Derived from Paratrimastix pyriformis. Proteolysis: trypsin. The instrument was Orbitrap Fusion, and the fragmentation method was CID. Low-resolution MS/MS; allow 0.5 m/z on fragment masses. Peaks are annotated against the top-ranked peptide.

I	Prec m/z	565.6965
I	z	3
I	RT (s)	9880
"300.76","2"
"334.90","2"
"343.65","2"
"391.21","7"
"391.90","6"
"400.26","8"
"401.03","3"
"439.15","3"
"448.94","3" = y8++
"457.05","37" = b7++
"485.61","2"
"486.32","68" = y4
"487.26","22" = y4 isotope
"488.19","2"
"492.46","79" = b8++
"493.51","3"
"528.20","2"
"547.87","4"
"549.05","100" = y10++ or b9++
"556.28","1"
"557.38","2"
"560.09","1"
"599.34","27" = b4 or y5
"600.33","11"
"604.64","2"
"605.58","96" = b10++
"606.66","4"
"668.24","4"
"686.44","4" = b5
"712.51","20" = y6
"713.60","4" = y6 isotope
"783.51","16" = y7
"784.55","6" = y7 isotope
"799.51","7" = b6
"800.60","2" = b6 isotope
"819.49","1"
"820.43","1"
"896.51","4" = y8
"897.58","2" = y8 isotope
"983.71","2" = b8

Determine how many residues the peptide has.
14 amino acid residues.

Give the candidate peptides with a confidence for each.
1. [+229.1629]-AQVASILALLPLTR - 0.99